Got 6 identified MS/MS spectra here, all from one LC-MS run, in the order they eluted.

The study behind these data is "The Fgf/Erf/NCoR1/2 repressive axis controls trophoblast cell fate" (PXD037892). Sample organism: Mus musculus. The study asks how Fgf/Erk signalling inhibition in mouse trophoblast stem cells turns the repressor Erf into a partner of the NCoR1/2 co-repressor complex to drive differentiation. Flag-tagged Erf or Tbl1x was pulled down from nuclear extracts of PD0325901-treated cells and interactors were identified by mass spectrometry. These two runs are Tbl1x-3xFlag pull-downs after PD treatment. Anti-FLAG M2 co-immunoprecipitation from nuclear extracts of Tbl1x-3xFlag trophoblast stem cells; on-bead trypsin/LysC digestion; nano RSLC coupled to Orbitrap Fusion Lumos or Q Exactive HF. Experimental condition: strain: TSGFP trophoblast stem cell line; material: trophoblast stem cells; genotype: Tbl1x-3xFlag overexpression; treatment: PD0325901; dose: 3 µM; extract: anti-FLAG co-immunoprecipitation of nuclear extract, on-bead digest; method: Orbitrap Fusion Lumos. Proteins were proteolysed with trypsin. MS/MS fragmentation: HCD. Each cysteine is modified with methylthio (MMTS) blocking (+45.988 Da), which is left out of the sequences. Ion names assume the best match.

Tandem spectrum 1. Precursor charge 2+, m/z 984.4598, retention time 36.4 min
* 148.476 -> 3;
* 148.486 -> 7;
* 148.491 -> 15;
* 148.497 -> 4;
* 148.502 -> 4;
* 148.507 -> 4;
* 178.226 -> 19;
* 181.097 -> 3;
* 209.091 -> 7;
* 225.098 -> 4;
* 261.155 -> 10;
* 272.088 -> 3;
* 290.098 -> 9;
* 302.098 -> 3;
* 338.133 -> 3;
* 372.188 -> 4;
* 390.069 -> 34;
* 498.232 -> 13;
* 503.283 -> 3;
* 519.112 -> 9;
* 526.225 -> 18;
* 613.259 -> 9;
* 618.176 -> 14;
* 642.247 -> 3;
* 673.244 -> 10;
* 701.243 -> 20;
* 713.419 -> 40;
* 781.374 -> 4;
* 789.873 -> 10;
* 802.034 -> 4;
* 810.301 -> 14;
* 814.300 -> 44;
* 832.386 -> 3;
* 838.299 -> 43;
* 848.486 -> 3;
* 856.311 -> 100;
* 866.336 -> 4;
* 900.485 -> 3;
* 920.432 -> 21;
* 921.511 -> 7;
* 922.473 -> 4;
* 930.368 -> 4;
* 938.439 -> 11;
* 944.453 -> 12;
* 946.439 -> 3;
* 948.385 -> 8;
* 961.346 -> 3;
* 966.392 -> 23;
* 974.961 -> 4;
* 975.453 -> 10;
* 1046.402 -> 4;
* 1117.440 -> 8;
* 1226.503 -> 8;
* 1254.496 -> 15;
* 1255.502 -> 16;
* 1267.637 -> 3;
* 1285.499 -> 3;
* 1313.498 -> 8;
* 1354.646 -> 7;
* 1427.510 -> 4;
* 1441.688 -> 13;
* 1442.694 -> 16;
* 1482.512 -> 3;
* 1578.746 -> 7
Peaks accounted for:
713.419 → y6
526.225 → b5
1442.694 → y14 iso1
1255.502 → b13 iso1
1254.496 → b13
1441.688 → y14
498.232 → a5
975.453 → precursor-NH3^2
261.155 → y2
789.873 → y15^2
613.259 → b6
290.098 → b3
1117.440 → b12
1226.503 → a13
1354.646 → y13
1578.746 → y15
921.511 → y8
974.961 → precursor-H2O^2
372.188 → y3-H2O
1046.402 → b11
781.374 → y15-NH3^2
272.088 → b3-H2O
1267.637 → y12
503.283 → y4
Top hit: SSDVHSSGSSDAHPLLENK with an M+1 precursor
Probability correct: 99%
Modifications: none
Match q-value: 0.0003

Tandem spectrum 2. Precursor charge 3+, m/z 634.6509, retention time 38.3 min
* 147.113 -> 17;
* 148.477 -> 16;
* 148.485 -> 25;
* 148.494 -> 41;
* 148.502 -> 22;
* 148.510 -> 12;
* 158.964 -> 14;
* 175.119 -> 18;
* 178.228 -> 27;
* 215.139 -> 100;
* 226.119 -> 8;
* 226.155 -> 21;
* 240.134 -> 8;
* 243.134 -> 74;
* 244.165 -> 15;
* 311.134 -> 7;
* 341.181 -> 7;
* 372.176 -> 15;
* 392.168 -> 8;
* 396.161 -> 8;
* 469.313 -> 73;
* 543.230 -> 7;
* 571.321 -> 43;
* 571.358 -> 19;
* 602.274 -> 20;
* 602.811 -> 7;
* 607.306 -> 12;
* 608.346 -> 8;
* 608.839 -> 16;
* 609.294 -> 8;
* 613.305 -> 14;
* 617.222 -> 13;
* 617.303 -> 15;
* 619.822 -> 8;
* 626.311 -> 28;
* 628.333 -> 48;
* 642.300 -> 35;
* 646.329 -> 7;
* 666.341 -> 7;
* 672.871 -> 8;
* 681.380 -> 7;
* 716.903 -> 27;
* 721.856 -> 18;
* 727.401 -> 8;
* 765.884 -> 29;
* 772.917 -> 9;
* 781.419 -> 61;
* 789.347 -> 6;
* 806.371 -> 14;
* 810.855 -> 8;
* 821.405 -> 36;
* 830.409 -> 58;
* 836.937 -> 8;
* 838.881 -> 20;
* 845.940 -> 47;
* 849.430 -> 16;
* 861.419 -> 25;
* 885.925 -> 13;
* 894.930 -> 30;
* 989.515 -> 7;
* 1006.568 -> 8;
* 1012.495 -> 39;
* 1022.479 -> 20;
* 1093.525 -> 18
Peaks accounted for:
215.139 → a2
243.134 → b2
469.313 → y4
781.419 → y14-H3PO4^2
830.409 → y14^2
845.940 → y15-H3PO4^2
821.405 → y14-H2O^2
894.930 → y15^2
765.884 → y13^2
716.903 → y13-H3PO4^2
861.419 → y7
226.155 → internal KP
721.856 → y12-NH3^2
147.113 → y1
372.176 → b3
885.925 → y15-H2O^2
1006.568 → y9-H3PO4
226.119 → internal PQ
666.341 → y11^2
341.181 → internal DKP
681.380 → y12-H3PO4^2
989.515 → y8
Top hit: LEEAQQVDKPQS[Phospho]PPKK
Probability correct: 95%
Modifications: phosphorylation on S12
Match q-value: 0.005

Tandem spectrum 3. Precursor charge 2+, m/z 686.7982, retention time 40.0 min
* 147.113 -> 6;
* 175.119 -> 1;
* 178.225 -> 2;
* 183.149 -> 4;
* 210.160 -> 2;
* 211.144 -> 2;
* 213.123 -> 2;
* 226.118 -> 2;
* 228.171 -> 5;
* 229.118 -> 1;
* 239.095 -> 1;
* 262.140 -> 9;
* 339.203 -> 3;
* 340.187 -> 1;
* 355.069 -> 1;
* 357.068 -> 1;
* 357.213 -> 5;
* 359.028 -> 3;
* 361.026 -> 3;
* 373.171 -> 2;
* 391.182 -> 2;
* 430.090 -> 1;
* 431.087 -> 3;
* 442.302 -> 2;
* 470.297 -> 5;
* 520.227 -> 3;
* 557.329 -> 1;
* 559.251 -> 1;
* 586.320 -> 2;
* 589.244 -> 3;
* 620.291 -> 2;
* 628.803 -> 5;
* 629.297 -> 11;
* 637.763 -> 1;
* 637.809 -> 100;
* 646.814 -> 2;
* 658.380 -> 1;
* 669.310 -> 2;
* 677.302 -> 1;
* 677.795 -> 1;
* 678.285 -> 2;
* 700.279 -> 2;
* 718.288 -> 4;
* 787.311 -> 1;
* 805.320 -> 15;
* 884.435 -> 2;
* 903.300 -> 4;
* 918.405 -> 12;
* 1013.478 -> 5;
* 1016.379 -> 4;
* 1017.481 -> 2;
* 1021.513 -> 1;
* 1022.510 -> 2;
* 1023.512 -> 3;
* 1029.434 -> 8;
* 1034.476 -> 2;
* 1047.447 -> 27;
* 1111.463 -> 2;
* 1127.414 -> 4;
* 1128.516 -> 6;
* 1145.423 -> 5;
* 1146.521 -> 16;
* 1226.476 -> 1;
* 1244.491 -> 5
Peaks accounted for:
637.809 → precursor-H3PO4^2
1047.447 → y9-H3PO4
1146.521 → y10-H3PO4
805.320 → y7-H3PO4
918.405 → y8-H3PO4
262.140 → y2
147.113 → y1
228.171 → b2
1244.491 → y10
1013.478 → b9-H3PO4
470.297 → b4
1145.423 → y9
357.213 → b3
1016.379 → y8
718.288 → y6-H3PO4
903.300 → y7
1127.414 → y9-H2O
589.244 → y5-H3PO4
339.203 → b3-H2O
520.227 → y4
373.171 → y3-H2O
884.435 → b8-H3PO4
391.182 → y3
678.285 → precursor-NH3^2
442.302 → a4
1111.463 → b9
210.160 → b2-H2O
211.144 → b2-NH3
340.187 → b3-NH3
677.795 → precursor-H2O^2
557.329 → b5
1226.476 → b10
229.118 → internal VE
Top hit: KVELSES[Phospho]EEDK
Probability correct: 95%
Modifications: phosphorylation on S7
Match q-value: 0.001

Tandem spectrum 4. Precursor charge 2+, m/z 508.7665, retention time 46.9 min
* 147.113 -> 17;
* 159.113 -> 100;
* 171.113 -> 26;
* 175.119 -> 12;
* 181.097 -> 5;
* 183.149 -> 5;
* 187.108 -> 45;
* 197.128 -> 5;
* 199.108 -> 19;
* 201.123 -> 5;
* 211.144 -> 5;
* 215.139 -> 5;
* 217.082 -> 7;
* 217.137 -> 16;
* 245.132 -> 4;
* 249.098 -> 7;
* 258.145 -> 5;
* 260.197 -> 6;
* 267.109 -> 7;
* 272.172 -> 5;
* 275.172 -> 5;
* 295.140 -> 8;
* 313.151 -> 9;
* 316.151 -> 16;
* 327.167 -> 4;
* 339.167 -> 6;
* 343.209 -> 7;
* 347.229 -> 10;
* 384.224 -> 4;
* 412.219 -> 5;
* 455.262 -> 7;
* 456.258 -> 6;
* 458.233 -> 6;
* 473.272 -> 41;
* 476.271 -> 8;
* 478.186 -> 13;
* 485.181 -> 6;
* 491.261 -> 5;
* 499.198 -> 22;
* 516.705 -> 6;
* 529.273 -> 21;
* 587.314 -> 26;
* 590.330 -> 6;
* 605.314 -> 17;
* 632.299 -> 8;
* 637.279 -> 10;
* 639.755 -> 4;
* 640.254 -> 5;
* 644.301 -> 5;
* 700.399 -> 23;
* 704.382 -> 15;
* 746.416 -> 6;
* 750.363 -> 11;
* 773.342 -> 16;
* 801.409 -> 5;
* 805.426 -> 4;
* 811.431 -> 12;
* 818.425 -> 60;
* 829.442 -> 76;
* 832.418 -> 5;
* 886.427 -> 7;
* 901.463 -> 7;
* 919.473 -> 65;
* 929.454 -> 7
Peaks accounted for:
919.473 → y8
818.425 → y7
171.113 → a2
199.108 → b2
605.314 → y5
147.113 → y1
704.382 → y6
347.229 → y3
313.151 → b3
476.271 → y4
295.140 → b3-H2O
901.463 → y8-H2O
260.197 → y2
412.219 → b4
181.097 → b2-H2O
384.224 → a4
Top hit: PTNVEESLK
Probability correct: 99%
Modifications: none
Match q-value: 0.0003

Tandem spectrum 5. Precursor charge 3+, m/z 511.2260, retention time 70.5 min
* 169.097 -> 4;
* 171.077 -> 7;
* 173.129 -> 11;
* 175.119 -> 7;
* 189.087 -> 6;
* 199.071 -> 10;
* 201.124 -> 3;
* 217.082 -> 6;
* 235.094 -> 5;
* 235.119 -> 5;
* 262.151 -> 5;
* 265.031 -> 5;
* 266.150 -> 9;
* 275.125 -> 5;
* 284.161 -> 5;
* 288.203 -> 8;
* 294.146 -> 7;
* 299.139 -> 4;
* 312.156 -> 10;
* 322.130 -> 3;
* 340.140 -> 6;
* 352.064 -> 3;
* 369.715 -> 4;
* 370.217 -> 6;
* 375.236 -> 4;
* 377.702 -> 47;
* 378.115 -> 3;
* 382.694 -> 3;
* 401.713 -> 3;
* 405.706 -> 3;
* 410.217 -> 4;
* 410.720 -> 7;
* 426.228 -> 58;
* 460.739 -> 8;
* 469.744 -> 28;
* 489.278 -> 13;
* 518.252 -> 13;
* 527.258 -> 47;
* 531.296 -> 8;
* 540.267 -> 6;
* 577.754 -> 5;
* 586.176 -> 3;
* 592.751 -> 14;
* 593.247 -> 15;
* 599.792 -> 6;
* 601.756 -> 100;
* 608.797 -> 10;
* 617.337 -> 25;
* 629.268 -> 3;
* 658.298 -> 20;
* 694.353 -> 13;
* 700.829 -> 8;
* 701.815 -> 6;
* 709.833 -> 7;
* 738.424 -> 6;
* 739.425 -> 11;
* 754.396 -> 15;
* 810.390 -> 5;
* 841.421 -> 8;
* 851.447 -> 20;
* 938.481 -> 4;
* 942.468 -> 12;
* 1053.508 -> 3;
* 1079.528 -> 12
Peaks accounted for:
601.756 → y10^2
426.228 → y7^2
377.702 → y6^2
527.258 → y9^2
469.744 → y8^2
617.337 → y5
851.447 → y7
658.298 → y11^2
593.247 → y10-NH3^2
754.396 → y6
592.751 → y10-H2O^2
489.278 → y4
518.252 → y9-H2O^2
173.129 → internal SL-CO
312.156 → b3-H2O
199.071 → b2-H2O
460.739 → y8-H2O^2
175.119 → y1
701.815 → y12^2
189.087 → a2
217.082 → b2
265.031 → internal CD
262.151 → y2
235.119 → internal PH
938.481 → y8
375.236 → y3
1053.508 → y9
201.124 → internal SL
352.064 → internal CDS
378.115 → internal LCD
Top hit: ESLCDSPHQNLSR
Probability correct: 99%
Modifications: only the fixed ones
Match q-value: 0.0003

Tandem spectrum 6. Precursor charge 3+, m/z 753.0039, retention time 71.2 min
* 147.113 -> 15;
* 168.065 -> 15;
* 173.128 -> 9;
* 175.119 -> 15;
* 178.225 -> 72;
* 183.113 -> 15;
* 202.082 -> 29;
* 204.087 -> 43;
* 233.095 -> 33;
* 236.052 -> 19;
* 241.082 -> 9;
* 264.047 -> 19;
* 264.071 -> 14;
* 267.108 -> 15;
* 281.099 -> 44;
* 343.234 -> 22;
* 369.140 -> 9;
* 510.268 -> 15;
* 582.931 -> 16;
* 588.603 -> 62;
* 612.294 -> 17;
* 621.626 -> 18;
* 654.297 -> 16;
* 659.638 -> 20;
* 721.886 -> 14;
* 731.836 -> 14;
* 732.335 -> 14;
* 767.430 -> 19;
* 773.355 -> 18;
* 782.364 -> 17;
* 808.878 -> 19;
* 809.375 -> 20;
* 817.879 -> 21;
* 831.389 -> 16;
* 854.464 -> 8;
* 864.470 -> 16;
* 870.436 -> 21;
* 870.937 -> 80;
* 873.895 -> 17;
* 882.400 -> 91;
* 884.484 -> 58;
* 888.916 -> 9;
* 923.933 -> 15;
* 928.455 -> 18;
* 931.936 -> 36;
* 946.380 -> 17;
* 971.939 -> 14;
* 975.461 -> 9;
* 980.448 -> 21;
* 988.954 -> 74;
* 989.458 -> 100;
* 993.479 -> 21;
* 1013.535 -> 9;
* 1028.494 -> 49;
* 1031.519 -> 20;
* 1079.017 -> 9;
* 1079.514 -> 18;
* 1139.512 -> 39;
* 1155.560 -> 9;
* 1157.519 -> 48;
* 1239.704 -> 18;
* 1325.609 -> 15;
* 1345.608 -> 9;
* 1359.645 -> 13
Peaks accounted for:
989.458 → b19^2 iso1
882.400 → b17^2
988.954 → b19^2
281.099 → y2
931.936 → b18^2
202.082 → b2
817.879 → b16^2
980.448 → b19-NH3^2
809.375 → b16-H2O^2 iso1
808.878 → b16-H2O^2
773.355 → b15-H2O^2
873.895 → b17-NH3^2
782.364 → b15^2
654.297 → b13-H2O^2
1325.609 → b13
732.335 → b14^2 iso1
731.836 → b14^2
Top hit: SNNTSKPSHSVDAHTAEVNCL
Probability correct: 90%
Modifications: only the fixed ones
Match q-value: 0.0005